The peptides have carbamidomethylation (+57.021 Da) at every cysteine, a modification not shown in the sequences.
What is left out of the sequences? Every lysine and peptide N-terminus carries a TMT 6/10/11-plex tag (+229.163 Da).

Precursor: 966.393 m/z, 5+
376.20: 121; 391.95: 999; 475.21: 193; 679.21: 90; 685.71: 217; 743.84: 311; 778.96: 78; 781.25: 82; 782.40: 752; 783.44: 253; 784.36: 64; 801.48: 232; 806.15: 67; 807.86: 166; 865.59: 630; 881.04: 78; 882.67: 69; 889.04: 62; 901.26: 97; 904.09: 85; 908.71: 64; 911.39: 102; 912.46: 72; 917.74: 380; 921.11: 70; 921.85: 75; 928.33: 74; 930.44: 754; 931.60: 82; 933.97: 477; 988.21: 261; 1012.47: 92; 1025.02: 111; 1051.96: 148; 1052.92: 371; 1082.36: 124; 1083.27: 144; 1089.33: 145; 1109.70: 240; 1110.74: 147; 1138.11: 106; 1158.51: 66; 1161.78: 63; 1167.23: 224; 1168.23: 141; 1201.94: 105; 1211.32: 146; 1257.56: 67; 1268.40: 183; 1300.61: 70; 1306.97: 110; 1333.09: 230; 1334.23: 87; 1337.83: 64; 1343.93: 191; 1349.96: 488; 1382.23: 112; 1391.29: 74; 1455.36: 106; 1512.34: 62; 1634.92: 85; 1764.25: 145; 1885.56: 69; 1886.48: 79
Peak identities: 376.20 (y1 +K), 475.21 (y2 +V), 782.40 (y5 +PPI), 391.95 (y5 2+), 911.39 (y6 +E), 1025.02 (y15 2+), 1082.36 (y16 2+ +D), 679.21 (b7 2+), 743.84 (b8 2+ +E), 801.48 (b9 2+ +D), 865.59 (b10 2+ +E), 930.44 (b11 2+ +E), 988.21 (b12 2+ +D), 1109.70 (b14 2+ +ED), 1167.23 (b15 2+ +D), 1211.32 (b16 2+ +S), 1268.40 (b17 2+ +D), 1333.09 (b18 2+ +E), 1455.36 (b20 2+ +DE), 1512.34 (b21 2+ +D), 1634.92 (b23 2+ +DE), 1885.56 (b27 2+), 1138.11 (y17-H2O 2+), 1161.78 (b16-H3PO4 2+), 783.44 (y5 13C), 912.46 (y6 13C)
ID: KEDS[+79.9663]DEDEDEEDEDDSDEDEDDEEEDEFEPPIVK 98%
PTMs: phosphorylation on S4 | Monoisotopic mass: 4826.9231 Da | Matched intensity: 56% | Cleavages seen: 20 of 33 | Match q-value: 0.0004 | Taxon: Mus musculus | Measured neutral mass: 4826.929 Da

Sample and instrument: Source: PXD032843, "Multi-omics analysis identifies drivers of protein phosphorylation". Material from Mus musculus was analysed. The sample: strain: Collaborative Cross strains (mixed in multiplex); material: liver; treatment: fasted 6 hours; extract: Fe-NTA phosphopeptide enrichment; multiplexed samples: male and female mice of 58 Collaborative Cross strains plus pooled reference. Cleaved with trypsin. Spectra were acquired by CID fragmentation. Expect fragment mass errors of up to 0.5 m/z.